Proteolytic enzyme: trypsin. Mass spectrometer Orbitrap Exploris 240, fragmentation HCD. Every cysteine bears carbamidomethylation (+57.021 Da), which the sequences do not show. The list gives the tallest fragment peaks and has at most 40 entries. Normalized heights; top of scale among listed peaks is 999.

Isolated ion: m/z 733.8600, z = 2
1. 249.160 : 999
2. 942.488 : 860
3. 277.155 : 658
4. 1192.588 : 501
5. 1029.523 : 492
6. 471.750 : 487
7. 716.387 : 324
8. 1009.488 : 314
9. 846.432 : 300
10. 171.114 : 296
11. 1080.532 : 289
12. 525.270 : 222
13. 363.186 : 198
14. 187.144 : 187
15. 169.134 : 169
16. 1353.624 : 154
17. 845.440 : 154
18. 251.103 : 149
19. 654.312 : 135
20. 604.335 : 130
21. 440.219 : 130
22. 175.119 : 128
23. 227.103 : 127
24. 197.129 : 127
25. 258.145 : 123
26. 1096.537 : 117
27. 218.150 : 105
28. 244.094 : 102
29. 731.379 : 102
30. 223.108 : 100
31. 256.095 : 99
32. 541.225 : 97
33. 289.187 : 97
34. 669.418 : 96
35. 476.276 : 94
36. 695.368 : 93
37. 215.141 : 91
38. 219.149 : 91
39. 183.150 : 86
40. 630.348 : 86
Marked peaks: 1009.488: y8+, 846.432: y7+, 171.114: b2+, 1080.532: y9+, 363.186: y3+, 1353.624: y12+, 604.335: y5+, 440.219: b5-H2O+, 258.145: b3+, 476.276: y4+
Top candidate: IGSEAYNQQLSEK
Assignment confidence: 0.99
Modifications: none | Elemental formula: C62H99N17O24 | Calculated monoisotopic mass: 1465.7049 Da | Precursor mass error: +0.4 ppm | Matched intensity: 22% | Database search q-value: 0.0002 | Precursor neutral mass: 1465.705 Da